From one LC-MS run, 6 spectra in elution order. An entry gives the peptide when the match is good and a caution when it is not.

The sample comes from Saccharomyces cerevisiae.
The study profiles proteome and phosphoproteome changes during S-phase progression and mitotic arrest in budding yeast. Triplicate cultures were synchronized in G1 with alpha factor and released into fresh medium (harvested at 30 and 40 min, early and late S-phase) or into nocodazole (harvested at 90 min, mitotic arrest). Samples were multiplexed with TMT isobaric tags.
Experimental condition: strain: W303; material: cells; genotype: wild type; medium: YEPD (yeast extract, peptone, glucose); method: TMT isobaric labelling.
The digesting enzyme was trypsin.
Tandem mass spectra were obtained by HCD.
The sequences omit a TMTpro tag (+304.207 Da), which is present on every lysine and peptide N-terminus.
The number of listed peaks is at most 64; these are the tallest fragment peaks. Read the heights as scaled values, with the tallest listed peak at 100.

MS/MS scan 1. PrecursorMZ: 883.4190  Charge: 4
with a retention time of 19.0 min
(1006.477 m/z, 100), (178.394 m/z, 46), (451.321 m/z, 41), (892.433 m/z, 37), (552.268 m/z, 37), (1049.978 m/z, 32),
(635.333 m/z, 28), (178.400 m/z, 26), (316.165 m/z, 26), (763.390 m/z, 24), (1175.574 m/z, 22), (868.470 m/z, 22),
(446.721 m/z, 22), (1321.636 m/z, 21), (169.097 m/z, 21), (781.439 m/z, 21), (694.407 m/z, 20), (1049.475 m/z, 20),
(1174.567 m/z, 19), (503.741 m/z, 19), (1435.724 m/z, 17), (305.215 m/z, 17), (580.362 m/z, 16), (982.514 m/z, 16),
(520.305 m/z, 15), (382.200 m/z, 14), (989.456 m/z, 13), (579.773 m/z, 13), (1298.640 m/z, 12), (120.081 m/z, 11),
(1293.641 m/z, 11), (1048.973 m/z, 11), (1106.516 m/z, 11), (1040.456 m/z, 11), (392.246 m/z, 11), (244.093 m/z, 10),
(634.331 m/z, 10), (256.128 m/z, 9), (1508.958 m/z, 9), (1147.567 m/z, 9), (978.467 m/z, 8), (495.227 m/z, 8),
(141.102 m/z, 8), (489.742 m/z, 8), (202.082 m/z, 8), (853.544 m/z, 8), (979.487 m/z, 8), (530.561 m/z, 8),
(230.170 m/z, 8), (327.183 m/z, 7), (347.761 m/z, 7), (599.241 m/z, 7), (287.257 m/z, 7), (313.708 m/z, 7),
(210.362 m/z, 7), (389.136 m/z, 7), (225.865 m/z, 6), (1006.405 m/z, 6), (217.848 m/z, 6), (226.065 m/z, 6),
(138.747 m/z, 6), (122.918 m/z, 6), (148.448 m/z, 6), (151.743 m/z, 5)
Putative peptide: SQDQENPAFLPGTNNNSN(deam)SNNNSSNEK
P(correct): 15%
Alternative assignments: SQDQENPAFLPGTN(deam)NNSNSNNNSSNEK (15%); SQDQENPAFLPGTNNN(deam)SNSNNNSSNEK (15%); SQDQENPAFLPGTNN(deam)NSNSNNNSSNEK (15%); none of these (40%)
Peak identities for the first candidate: 451.321 -> y1; 580.362 -> y2; 694.407 -> y3; 781.439 -> y4; 868.470 -> y5; 982.514 -> y6; 1048.973 -> y17++; 392.246 -> b1; 520.305 -> b2; 635.333 -> b3; 763.390 -> b4; 892.433 -> b5; 1006.477 -> b6; 1174.567 -> b8; 1321.636 -> b9; 1040.456 -> y17-NH3++; 989.456 -> b6-NH3; 1293.641 -> a9; 141.102 -> internal-PA-CO; 169.097 -> internal-PA; 202.082 -> internal-NS; 244.093 -> internal-QD; 256.128 -> internal-PGT; 316.165 -> internal-PAF; 120.081 -> imm F; 305.215 -> tag ion; 1049.475 -> y17++ isotope; 1049.978 -> y17++ 2nd isotope; 1175.574 -> b8 isotope

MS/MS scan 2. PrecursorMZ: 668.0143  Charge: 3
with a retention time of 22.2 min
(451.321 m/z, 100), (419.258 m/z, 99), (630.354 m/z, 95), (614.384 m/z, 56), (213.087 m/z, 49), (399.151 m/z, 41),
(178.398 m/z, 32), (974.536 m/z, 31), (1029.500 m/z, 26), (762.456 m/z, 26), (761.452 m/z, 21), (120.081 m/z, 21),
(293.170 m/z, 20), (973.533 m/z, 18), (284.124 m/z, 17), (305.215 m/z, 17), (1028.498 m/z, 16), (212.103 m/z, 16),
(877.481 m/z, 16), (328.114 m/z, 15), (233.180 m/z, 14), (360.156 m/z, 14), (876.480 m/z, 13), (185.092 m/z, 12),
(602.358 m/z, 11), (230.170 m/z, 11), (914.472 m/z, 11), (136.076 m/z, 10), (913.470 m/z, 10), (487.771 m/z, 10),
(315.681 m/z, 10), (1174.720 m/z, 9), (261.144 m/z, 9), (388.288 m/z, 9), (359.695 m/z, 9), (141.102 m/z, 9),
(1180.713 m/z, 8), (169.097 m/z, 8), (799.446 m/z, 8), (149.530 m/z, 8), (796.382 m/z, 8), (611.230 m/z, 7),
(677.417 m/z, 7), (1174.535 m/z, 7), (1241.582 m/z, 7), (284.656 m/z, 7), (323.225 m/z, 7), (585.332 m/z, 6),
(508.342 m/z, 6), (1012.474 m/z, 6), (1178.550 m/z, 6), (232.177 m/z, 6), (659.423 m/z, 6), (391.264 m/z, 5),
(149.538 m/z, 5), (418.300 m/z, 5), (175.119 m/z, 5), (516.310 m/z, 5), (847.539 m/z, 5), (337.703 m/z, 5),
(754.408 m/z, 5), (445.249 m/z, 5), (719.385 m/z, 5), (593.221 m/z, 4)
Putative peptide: NPNPADDPDFYK via the M+1 peak
P(correct): 99%
Alternative assignments: none found
Mods: only the fixed ones; Elemental formula: C78[13C]14H135N17[15N]4O28; Monoisotopic mass: 2000.0137 Da; Cleavages seen: 9 of 11; Species: Saccharomyces cerevisiae
Peak identities: 451.321 -> y1; 614.384 -> y2; 761.452 -> y3; 876.480 -> y4; 973.533 -> y5; 419.258 -> b1; 516.310 -> b2; 630.354 -> b3; 913.470 -> b6; 1028.498 -> b7; 391.264 -> a1; 602.358 -> a3; 141.102 -> internal-PA-CO; 169.097 -> internal-PA; 185.092 -> internal-DP-CO; 212.103 -> internal-PN; 213.087 -> internal-DP; 284.124 -> internal-PAD; 328.114 -> internal-DDP; 360.156 -> internal-PDF; 399.151 -> internal-PADD; 611.230 -> internal-PADDPD; 120.081 -> imm F; 136.076 -> imm Y; 305.215 -> tag ion; 762.456 -> y3 isotope; 877.481 -> y4 isotope; 914.472 -> b6 isotope; 974.536 -> y5 isotope; 1029.500 -> b7 isotope

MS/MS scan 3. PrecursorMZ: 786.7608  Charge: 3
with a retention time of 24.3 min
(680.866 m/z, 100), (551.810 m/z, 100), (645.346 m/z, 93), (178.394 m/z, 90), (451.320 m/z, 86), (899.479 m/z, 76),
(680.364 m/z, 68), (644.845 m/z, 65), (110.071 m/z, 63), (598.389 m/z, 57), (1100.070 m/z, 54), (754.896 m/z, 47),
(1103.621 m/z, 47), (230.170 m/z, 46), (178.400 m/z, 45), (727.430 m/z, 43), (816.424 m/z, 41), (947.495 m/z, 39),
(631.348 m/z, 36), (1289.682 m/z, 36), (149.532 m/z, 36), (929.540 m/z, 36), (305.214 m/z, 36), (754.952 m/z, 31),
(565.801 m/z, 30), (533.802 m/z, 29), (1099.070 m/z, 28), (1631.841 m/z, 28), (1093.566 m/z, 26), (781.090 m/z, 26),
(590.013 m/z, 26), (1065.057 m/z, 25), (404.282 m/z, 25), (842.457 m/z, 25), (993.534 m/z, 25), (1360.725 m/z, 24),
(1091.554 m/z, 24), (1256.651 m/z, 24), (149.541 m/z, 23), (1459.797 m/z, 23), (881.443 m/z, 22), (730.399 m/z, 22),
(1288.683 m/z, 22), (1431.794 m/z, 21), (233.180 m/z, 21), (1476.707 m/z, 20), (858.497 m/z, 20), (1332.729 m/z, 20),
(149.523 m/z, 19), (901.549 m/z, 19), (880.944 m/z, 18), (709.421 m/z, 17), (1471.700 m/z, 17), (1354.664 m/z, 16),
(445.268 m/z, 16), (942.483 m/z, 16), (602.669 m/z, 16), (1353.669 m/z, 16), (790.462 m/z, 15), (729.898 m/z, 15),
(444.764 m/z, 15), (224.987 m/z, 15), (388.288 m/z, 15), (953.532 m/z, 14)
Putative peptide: RIGQEVDGEAVGDEFK via the M+1 peak
P(correct): 99%
Alternative assignments: none found
Mods: only the fixed ones; Elemental formula: C90[13C]14H167N23[15N]4O34; Monoisotopic mass: 2356.2520 Da; Cleavages seen: 9 of 15; Species: Saccharomyces cerevisiae
Peak identities: 451.320 -> y1; 598.389 -> y2; 727.430 -> y3; 842.457 -> y4; 899.479 -> y5; 444.764 -> b5++; 551.810 -> b7++; 1288.683 -> b9; 644.845 -> b9++; 680.364 -> b10++; 729.898 -> b11++; 709.421 -> y3-H2O; 305.214 -> tag ion; 445.268 -> b5++ isotope; 645.346 -> b9++ isotope; 680.866 -> b10++ isotope; 730.399 -> b11++ isotope; 1289.682 -> b9 isotope

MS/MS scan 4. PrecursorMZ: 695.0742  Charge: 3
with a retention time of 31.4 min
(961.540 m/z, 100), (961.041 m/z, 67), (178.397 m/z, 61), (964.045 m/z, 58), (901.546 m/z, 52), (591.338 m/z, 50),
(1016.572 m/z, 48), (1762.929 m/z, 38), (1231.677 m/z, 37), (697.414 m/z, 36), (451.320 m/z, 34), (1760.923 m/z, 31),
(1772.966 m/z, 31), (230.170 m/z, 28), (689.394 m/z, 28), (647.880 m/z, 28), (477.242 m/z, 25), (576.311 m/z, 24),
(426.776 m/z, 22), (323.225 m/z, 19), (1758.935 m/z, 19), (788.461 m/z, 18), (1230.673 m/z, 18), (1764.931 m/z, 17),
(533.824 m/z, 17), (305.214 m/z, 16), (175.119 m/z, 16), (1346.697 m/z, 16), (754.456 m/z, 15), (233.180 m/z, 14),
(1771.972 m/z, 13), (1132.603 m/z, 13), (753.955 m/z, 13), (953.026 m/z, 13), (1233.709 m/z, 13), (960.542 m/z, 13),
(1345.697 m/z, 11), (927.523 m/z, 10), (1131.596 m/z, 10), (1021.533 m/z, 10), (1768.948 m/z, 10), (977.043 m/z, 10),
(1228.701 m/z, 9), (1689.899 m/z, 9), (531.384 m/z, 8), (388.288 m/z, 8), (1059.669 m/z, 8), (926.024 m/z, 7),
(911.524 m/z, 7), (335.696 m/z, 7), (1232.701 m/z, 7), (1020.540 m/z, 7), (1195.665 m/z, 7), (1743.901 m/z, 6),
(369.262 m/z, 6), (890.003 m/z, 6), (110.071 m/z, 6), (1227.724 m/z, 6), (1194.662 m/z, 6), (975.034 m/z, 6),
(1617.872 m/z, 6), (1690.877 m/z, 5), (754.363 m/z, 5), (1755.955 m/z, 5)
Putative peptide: KDVDDIVLVGGSTR via the M+1 peak
P(correct): 99%
Alternative assignments: none found
Mods: only the fixed ones; Elemental formula: C78[13C]14H158N20[15N]4O29; Monoisotopic mass: 2081.1978 Da; Cleavages seen: 10 of 13; Species: Saccharomyces cerevisiae
Peak identities: 175.119 -> y1; 477.242 -> y5; 576.311 -> y6; 689.394 -> y7; 788.461 -> y8; 901.546 -> y9; 1016.572 -> y10; 1131.596 -> y11; 1230.673 -> y12; 1345.697 -> y13; 369.262 -> b1++; 426.776 -> b2++; 533.824 -> b4++; 591.338 -> b5++; 647.880 -> b6++; 697.414 -> b7++; 753.955 -> b8++; 305.214 -> tag ion; 754.456 -> b8++ isotope; 1132.603 -> y11 isotope; 1231.677 -> y12 isotope; 1346.697 -> y13 isotope

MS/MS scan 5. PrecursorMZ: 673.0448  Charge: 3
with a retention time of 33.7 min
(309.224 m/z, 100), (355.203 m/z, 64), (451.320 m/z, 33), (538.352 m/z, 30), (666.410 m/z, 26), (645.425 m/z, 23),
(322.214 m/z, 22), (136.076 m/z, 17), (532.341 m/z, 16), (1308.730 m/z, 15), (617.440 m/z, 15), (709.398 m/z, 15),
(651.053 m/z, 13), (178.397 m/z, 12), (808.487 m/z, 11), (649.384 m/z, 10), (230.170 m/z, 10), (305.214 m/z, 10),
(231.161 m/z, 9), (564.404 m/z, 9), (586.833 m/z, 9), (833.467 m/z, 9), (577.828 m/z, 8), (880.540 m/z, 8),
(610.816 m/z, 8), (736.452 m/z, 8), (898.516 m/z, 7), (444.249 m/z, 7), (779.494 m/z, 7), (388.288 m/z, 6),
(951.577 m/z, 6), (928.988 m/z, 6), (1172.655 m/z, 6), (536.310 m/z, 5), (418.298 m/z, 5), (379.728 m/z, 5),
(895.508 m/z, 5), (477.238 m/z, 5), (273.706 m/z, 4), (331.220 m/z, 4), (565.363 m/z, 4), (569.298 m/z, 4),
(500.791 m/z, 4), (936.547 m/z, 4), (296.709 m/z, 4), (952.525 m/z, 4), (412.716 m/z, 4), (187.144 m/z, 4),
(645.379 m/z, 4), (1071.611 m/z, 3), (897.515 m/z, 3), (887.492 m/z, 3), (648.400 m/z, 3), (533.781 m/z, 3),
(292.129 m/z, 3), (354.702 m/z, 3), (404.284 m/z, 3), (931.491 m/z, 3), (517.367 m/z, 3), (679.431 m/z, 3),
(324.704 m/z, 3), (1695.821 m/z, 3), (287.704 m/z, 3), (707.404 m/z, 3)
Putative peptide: LNIYQQSEGDLK via the M+1 peak
P(correct): 75%
Alternative assignments: LNIYQQ(deam)SEGDLK (10%)
Either deamidation, or the instrument picked a heavier isotope.
Species: Saccharomyces cerevisiae
Peak identities for the first candidate: 451.320 -> y1; 564.404 -> y2; 679.431 -> y3; 736.452 -> y4; 952.525 -> y6; 418.298 -> b1; 532.341 -> b2; 645.425 -> b3; 808.487 -> b4; 936.547 -> b5; 136.076 -> imm Y; 305.214 -> tag ion

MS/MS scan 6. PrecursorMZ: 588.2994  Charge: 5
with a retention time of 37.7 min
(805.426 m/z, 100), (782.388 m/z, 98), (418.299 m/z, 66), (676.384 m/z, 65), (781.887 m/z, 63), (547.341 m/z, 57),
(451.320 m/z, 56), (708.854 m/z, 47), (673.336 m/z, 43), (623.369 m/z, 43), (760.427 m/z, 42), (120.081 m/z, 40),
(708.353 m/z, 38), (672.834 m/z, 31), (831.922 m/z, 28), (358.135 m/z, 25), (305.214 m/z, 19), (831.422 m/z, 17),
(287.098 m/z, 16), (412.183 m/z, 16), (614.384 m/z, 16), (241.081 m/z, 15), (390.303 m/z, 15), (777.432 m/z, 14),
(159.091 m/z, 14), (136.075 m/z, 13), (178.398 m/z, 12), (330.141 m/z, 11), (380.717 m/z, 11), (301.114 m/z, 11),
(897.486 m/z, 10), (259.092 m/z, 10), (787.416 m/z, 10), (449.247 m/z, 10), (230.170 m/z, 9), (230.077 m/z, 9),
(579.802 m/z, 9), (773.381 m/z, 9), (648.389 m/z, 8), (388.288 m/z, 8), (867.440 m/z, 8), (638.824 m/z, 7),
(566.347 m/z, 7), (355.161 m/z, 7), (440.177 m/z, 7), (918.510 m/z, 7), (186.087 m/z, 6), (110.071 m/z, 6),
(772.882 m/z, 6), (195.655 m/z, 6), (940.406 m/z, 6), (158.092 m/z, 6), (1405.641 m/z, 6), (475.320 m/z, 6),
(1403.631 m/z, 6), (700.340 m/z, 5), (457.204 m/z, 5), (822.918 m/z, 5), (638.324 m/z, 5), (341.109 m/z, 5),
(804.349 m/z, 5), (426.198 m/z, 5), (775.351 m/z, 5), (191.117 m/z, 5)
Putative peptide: IEEELGDNAVFAGENFHHGDK via the M+1 peak
P(correct): 98%
Alternative assignments: none found
Mods: only the fixed ones; Elemental formula: C117[13C]14H196N30[15N]4O42; Monoisotopic mass: 2935.4597 Da; Cleavages seen: 15 of 20; Species: Saccharomyces cerevisiae
Peak identities: 451.320 -> y1; 566.347 -> y2; 623.369 -> y3; 760.427 -> y4; 380.717 -> y4++; 897.486 -> y5; 449.247 -> y5++; 579.802 -> y7++; 672.834 -> y9++; 708.353 -> y10++; 781.887 -> y11++; 831.422 -> y12++; 418.299 -> b1; 547.341 -> b2; 676.384 -> b3; 805.426 -> b4; 918.510 -> b5; 772.882 -> y11-H2O++; 773.381 -> y11-NH3++; 787.416 -> b4-H2O; 390.303 -> a1; 648.389 -> a3; 777.432 -> a4; 158.092 -> internal-NA-CO; 186.087 -> internal-NA; 230.077 -> internal-DN; 241.081 -> internal-EE-H2O; 259.092 -> internal-EE; 287.098 -> internal-GDN; 301.114 -> internal-DNA; 358.135 -> internal-GDNA; 110.071 -> imm H; 120.081 -> imm F; 305.214 -> tag ion; 673.336 -> y9++ isotope; 708.854 -> y10++ isotope; 782.388 -> y11++ isotope; 831.922 -> y12++ isotope